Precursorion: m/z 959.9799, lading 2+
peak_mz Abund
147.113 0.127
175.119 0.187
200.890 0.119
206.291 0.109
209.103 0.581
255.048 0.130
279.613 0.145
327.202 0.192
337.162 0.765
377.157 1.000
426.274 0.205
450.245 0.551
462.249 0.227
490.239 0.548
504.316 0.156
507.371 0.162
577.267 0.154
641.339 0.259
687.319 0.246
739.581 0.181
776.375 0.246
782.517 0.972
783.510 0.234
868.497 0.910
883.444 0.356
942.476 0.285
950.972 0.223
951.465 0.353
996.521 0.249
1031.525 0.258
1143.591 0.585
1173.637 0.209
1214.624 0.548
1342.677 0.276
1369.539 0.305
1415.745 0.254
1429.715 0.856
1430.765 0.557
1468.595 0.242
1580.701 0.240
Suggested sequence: (pyro)-QQHLSQAFINQHTVER
Confidence: very strong, 99%
Elemental formula: C83H127N27O26
Calculated mass: 1917.9446 Da
Mass error: +0.4 ppm
Intensity explained: 43%
Bonds covered: 9 of 15
Protein's organism: Homo sapiens
Neutral mass: 1917.945 Da
Stretches of unproven order: Q1-H3, N10-Q11, H12-E15
Peak identities: 175.12 = y(1) | 377.16 = b(3) | 490.24 = b(4) | 577.27 = b(5) | 641.34 = y(5) | 687.32 = b(6)-H2O | 776.38 = b(7) | 883.44 = y(7) | 950.97 = precursor-H2O++ | 951.47 = precursor-NH3++ | 996.52 = y(8) | 1143.59 = y(9) | 1214.62 = y(10) | 1342.68 = y(11) | 1429.72 = y(12)

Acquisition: Sample species: Homo sapiens. Sample conditions: run type: fraction series; strain: MHCC97H; material: cells; health: hepatocellular carcinoma; method: Q Exactive, data-dependent LC-MS/MS; fraction: fraction 7. Method used for fragmentation: HCD.